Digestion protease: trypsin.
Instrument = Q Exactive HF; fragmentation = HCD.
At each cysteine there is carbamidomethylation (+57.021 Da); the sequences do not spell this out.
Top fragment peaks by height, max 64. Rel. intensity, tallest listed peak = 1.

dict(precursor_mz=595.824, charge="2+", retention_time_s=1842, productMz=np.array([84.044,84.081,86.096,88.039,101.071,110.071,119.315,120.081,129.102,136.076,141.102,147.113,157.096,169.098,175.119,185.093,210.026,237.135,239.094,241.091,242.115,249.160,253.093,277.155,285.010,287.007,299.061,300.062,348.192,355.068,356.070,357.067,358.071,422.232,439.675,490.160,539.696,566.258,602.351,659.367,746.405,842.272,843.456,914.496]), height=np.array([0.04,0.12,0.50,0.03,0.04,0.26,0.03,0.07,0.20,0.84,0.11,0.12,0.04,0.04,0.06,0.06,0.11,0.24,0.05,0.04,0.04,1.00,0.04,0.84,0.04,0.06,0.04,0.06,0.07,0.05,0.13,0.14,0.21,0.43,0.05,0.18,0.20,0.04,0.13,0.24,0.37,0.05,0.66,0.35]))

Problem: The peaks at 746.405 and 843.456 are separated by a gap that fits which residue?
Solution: Delta = 97.051; match: proline (P) (residue mass 97.053).

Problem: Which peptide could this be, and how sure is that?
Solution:
- YLAPSGPSGTLK: very high

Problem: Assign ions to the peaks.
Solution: a2 = 249.160 | immonium Y = 136.076 | b2 = 277.155 | y9 = 843.456 | immonium L/I = 86.096 | y9^2 = 422.232 | y8 = 746.405 | y10 = 914.496 | y7 = 659.367 | y1-H2O = 129.102 | y6 = 602.351 | immonium K-NH3 = 84.081 | y1 = 147.113 | internal AP-CO = 141.102 | b3 = 348.192 | internal PS = 185.093 | internal AP = 169.098 | internal PSG = 242.115 | internal PS-CO = 157.096